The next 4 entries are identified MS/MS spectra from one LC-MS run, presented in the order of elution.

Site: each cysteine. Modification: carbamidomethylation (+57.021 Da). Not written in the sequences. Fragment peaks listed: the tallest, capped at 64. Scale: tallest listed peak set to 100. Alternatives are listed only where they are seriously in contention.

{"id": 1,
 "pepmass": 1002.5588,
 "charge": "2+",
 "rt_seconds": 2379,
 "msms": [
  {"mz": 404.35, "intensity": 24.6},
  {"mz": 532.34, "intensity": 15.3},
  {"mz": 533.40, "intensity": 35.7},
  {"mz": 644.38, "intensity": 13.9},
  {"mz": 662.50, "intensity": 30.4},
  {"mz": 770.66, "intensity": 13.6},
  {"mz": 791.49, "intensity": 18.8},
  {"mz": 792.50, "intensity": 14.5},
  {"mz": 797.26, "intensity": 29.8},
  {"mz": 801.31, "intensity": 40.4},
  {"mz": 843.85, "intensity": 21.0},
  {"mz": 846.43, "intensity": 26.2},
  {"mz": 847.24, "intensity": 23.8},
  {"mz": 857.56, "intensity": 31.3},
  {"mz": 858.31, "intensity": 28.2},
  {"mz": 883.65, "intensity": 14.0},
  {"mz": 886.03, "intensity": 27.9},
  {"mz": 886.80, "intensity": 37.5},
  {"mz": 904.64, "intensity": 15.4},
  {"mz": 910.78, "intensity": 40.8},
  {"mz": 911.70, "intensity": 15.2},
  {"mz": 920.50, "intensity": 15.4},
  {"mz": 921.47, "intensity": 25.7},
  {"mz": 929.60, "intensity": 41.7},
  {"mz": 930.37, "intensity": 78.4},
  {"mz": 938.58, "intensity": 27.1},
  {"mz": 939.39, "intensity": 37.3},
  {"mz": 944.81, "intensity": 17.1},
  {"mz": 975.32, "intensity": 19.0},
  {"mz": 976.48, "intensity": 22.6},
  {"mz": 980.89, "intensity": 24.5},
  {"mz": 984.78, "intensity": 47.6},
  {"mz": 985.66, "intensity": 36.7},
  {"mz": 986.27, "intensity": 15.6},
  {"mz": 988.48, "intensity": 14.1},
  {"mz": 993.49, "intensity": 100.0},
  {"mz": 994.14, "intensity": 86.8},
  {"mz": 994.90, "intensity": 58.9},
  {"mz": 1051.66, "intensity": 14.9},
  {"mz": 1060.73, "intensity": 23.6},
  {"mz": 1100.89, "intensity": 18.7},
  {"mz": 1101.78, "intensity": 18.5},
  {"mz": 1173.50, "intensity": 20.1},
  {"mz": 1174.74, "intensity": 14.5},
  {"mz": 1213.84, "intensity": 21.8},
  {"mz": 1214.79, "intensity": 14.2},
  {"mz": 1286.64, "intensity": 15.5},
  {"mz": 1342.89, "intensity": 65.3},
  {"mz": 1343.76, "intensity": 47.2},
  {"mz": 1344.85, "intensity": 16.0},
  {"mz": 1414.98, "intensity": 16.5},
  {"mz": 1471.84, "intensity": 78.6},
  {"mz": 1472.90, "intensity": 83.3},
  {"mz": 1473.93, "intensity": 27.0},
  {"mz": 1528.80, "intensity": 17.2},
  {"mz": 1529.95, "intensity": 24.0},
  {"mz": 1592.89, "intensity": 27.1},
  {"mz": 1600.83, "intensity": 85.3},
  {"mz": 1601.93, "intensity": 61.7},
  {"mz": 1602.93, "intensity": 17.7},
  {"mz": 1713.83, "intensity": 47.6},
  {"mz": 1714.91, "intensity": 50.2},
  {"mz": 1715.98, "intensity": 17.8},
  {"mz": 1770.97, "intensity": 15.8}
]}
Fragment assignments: y4 = 404.35 | y5 +E = 533.40 | y6 +E = 662.50 | y7 +E = 791.49 | y8 +I = 904.64 | y9 +R = 1060.73 | y10 +L = 1173.50 | y11 +I = 1286.64 | y12 +Q = 1414.98 | y13 +N = 1528.80 | y14++ +Y = 846.43 | y15++ +K = 910.78 | b8 = 944.81 | b9 +R = 1100.89 | b10 +I = 1213.84 | b11 +E = 1342.89 | b12 +E = 1471.84 | b13 +E = 1600.83 | b13++ = 801.31 | b14 +L = 1713.83 | b14++ = 857.56 | b15 +G = 1770.97 | b15++ = 886.03 | b16++ +S = 929.60 | parent-H2O++ = 993.49 | b10 isotope = 1214.79 | b11 isotope = 1343.76 | b12 isotope = 1472.90 | b13 isotope = 1601.93 | b14 isotope = 1714.91
Putative peptide: LAKYNQILRIEEELGSK
How sure: 99%
Mods: none; Cleavages seen: 15 of 16; Protein match: Alpha-enolase (Eno1, P17182); Stretches of unproven order: L1-A2

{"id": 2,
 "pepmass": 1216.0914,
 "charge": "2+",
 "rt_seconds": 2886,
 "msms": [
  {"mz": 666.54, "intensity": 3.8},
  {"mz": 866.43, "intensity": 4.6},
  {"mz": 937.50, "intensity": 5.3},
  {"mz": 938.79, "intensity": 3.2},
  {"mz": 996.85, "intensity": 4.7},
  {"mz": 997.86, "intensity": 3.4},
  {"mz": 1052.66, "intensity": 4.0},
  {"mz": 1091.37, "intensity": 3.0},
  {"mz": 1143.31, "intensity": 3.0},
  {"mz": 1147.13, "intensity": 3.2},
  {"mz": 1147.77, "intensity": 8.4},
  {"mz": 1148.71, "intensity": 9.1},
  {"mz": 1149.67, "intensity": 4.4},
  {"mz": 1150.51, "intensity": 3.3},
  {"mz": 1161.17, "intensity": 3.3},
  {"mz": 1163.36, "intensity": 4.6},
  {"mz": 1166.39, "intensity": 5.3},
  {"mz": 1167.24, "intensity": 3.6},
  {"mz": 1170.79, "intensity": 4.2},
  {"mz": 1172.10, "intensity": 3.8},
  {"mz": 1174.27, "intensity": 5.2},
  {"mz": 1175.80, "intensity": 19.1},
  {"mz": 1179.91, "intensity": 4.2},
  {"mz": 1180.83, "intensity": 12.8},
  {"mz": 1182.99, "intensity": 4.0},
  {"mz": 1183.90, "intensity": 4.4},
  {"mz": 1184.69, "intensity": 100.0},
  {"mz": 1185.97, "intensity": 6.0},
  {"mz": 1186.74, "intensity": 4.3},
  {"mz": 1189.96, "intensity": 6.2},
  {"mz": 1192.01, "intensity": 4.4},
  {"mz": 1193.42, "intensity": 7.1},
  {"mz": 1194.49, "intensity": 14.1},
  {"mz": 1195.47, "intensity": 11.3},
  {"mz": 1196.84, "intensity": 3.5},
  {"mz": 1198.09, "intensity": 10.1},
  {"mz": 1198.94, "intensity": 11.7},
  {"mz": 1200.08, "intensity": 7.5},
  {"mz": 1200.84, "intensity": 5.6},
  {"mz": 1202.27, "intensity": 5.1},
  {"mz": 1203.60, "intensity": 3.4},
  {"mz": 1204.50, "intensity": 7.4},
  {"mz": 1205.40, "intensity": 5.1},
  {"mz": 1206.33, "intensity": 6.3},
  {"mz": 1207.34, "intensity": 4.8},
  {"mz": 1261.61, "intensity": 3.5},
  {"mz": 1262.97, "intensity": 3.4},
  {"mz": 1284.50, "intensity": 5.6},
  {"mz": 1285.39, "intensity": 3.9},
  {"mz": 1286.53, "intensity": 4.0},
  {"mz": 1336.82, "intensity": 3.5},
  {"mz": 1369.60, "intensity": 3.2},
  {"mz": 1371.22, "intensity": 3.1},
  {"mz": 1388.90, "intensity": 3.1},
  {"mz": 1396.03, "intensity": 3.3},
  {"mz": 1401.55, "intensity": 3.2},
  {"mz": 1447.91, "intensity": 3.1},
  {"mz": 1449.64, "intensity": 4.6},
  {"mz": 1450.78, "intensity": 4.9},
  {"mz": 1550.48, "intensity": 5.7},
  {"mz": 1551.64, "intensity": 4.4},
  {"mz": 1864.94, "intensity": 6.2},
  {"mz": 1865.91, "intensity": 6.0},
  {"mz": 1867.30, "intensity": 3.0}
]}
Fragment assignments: y5 = 666.54 | y7 +SI = 866.43 | y8 +A = 937.50 | y10 +PI = 1147.77 | y11 +N = 1261.61 | y13 +ST = 1449.64 | y17 = 1864.94 | b11 = 1284.50 | b11 isotope = 1285.39 | y13 isotope = 1450.78 | y17 isotope = 1865.91
Putative peptide: M(+15.99)YQKGQETSTNPIASIFAWSR
How sure: 90%
Mods: oxidation on M1; Cleavages seen: 7 of 20; Protein match: Isocitrate dehydrogenase [NADP] cytoplasmic (Idh1, O88844); Stretches of unproven order: M1-K4, G5-T8, S9-T10, P12-I13, S15-I16, F17-R21

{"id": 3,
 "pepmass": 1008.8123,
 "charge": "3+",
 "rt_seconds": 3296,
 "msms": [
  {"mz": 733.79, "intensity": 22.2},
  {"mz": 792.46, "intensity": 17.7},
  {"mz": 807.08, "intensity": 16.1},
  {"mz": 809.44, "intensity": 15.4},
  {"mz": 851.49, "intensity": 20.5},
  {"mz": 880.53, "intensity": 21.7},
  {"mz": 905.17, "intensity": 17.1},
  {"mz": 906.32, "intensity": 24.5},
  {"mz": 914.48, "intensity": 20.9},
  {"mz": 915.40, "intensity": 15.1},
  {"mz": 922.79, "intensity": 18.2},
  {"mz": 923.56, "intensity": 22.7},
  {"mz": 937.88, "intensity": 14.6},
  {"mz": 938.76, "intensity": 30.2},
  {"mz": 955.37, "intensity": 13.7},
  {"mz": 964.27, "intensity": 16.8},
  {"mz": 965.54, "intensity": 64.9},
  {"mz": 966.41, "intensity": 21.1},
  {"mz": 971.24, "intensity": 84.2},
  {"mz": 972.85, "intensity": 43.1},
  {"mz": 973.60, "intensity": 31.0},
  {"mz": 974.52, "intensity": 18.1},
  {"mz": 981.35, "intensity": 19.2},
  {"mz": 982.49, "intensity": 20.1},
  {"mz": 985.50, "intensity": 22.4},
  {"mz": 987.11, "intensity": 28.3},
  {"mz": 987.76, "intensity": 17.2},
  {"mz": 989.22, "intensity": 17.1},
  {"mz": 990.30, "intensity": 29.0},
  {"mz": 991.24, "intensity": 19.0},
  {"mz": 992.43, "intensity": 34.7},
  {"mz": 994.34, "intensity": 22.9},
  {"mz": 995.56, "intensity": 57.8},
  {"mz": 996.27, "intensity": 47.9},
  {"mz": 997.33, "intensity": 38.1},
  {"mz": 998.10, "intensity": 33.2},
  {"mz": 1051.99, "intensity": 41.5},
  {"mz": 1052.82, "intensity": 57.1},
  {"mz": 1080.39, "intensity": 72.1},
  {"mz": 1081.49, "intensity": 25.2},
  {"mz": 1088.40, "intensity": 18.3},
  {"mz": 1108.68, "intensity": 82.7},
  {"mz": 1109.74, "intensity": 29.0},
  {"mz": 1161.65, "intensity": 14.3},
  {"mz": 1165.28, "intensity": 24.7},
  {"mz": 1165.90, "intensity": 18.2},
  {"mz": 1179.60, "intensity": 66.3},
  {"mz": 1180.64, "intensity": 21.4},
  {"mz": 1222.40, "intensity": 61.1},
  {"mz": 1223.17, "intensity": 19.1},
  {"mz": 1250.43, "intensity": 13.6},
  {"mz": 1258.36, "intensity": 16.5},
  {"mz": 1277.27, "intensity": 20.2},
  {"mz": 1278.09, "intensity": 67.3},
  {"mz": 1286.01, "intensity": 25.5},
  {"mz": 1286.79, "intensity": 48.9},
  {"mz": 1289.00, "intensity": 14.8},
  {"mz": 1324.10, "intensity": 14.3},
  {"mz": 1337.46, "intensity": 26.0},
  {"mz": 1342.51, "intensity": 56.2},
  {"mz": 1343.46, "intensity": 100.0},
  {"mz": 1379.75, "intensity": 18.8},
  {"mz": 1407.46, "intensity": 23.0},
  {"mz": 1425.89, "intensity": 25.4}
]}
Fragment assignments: y6 = 851.49 | y7 +N = 965.54 | y8 +D = 1080.39 | y9 +V = 1179.60 | y10 +A = 1250.43 | y11 +S = 1337.46 | y13++ +FK = 807.08 | y14++ +F = 880.53 | y15++ +D = 937.88 | y16++ +D = 995.56 | y17++ +L = 1051.99 | y18++ +L = 1108.68 | y19++ +L = 1165.28 | y20++ +N = 1222.40 | y21++ +Q = 1286.01 | y22++ +L = 1342.51 | y23++ +E = 1407.46 | y23+++ = 938.76 | b7 = 809.44 | b16++ = 923.56 | b17++ +V = 972.85 | b24++ = 1425.89 | b7-NH3 = 792.46 | y7 isotope = 966.41 | y8 isotope = 1081.49 | y9 isotope = 1180.64
Putative peptide: NPELQNLLLDDFFKSAVDNCQDSWR
How sure: 99%
Mods: only the fixed ones; Cleavages seen: 18 of 24; Protein match: 6-phosphogluconate dehydrogenase, decarboxylating (Pgd, Q9DCD0); Stretches of unproven order: N1-P2, F13-K14, C20-W24

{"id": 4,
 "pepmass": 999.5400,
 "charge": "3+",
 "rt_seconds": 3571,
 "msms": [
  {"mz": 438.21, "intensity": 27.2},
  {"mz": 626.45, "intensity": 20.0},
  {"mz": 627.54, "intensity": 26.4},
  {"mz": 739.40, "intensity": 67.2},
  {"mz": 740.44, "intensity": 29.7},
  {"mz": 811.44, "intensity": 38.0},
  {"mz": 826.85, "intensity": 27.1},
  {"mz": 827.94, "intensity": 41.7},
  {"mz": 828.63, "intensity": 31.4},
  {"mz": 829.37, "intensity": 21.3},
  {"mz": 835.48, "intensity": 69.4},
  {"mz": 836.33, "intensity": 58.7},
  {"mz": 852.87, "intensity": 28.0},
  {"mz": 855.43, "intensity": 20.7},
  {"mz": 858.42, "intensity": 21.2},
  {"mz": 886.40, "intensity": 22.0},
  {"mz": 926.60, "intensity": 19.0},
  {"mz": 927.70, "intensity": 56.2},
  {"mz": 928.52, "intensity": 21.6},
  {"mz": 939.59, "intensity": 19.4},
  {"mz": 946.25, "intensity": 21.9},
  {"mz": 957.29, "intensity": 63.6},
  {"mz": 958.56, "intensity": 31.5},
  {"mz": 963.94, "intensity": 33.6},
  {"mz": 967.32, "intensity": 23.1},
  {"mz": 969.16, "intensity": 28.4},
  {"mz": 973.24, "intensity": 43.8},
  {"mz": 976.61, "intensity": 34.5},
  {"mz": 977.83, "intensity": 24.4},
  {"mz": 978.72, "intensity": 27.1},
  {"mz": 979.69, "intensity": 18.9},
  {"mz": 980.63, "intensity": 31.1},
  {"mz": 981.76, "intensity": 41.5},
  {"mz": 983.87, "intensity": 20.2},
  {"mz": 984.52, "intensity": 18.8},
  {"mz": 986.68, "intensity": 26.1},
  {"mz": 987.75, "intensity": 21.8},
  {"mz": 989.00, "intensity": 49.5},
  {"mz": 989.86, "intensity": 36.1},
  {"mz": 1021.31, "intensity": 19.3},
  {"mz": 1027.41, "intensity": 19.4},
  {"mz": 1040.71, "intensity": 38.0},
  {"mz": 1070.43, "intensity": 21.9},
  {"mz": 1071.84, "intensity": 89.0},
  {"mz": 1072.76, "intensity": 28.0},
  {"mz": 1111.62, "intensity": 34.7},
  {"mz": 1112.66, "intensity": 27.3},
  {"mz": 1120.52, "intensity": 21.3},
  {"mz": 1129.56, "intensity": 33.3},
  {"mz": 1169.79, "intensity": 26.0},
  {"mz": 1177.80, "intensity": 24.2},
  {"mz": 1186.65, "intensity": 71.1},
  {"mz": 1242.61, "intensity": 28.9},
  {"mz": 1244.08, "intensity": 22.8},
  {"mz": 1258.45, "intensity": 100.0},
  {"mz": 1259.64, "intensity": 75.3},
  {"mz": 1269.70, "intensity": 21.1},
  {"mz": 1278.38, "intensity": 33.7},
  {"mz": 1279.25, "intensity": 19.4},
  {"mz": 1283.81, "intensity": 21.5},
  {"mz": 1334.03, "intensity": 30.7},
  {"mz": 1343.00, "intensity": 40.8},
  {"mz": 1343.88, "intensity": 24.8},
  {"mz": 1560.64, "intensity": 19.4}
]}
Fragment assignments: y5 = 627.54 | y7 +AI = 811.44 | y8 +D = 926.60 | y15++ = 858.42 | y17++ +LQ = 978.72 | y19++ +GE = 1071.84 | y22++ +LND = 1242.61 | y23++ +A = 1278.38 | y24++ +E = 1343.00 | y26+++ +AI = 957.29 | y27+++ +A = 980.63 | b7 = 626.45 | b19-H2O++ = 976.61 | b9 or b17++ = 855.43 | y9 or b20-H2O++ = 1027.41 | y20++ or b22++ = 1129.56
Putative peptide: GAAIEALNDGELQKAIDLFTDAIKLNPR
How sure: 90%
Mods: none; Cleavages seen: 12 of 27; Protein match: Hsc70-interacting protein (St13, Q99L47); Stretches of unproven order: A3-I4, N8-D9, G10-E11, L12-Q13, K14-T20, A22-I23, K24-R28

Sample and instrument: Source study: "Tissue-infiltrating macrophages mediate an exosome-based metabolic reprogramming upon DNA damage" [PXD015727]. The material is from Mus musculus. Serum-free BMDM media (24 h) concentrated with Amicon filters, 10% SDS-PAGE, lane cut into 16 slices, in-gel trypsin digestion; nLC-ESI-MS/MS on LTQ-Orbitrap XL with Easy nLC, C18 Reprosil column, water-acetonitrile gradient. Conditions of this sample: run type: fraction series; material: bone marrow-derived macrophage conditioned medium; medium: serum-free medium; time: 24 hours culture; extract: SDS-PAGE gel slices, in-gel trypsin digest. Proteolysis was carried out with trypsin. Fragment m/z values are accurate only to about 0.5.